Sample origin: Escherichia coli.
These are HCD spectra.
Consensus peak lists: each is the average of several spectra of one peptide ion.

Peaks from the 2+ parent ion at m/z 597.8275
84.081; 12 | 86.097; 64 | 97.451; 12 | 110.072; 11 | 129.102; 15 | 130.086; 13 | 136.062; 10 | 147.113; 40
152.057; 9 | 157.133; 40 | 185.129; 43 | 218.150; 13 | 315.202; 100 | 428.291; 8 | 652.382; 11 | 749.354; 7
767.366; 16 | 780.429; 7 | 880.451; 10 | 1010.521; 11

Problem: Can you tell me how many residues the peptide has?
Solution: Length: 11 residues.

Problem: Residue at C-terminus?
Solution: Lysine, written K.

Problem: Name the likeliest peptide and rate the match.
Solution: LATQ(+0.98)QSHIPAK [0.90]; else LATQQ(+0.98)SHIPAK [0.10]
The fragments leave the site open.

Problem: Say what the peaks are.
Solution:
84.081 → imm K-NH3
86.097 → imm L/I
110.072 → imm H
129.102 → y1-H2O
130.086 → y1-NH3
147.113 → y1
157.133 → a2
185.129 → b2
218.150 → y2
315.202 → y3
428.291 → y4
652.382 → y6
749.354 → b7-H2O
767.366 → b7
780.429 → y7
880.451 → b8
1010.521 → y9

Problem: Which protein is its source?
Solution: Integration host factor subunit beta (ihfB, P0A6Y1), residues 10 to 20.

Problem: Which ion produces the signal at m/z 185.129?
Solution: The peak at m/z 185.129 is the ion b2, which here means the first 2 residues (LA), charge 1+.

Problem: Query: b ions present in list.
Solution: b2, b7 and b8.